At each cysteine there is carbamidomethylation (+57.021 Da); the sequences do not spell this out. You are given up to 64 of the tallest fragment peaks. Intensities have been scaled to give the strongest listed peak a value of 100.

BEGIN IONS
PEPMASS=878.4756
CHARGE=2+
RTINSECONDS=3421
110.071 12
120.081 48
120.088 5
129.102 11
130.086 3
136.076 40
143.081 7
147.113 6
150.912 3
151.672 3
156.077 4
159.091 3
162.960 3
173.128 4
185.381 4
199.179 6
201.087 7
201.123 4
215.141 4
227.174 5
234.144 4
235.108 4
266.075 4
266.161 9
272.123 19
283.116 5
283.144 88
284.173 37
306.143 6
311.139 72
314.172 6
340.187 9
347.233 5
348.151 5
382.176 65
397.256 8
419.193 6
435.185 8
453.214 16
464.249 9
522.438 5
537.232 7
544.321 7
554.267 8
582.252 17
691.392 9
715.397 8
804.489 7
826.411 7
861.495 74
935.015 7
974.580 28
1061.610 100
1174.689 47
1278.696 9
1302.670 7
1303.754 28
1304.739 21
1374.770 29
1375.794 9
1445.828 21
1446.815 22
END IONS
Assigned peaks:
m/z 147.113: y1
m/z 284.173: y2
m/z 397.256: y3
m/z 544.321: y4
m/z 691.392: y5
m/z 804.489: y6
m/z 861.495: y7
m/z 974.580: y8
m/z 1061.610: y9
m/z 1174.689: y10
m/z 1303.754: y11
m/z 1374.770: y12
m/z 1445.828: y13
m/z 311.139: b2
m/z 382.176: b3
m/z 453.214: b4
m/z 582.252: b5
m/z 129.102: y1-18
m/z 130.086: y1-17
m/z 266.161: y2-18
m/z 283.144: a2
m/z 143.081: internal-AA
m/z 173.128: internal-IS-28
m/z 201.087: internal-AE
m/z 201.123: internal-IS
m/z 235.108: internal-YA
m/z 272.123: internal-AAE
m/z 306.143: internal-YAA
m/z 314.172: internal-AEI
m/z 435.185: internal-YAAE
m/z 110.071: imm H
m/z 120.081: imm F
m/z 136.076: imm Y
Top hit: FYAAEISIGLFFLHK
P(correct): 0.99
Formula: C88H126N18O20; Explained intensity: 81%; Bonds covered: 13 of 14; Source protein: Protein kinase C alpha type (PRKCA, P17252); Species: Homo sapiens

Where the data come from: The sample is from Homo sapiens. The spectra were recorded with HCD fragmentation.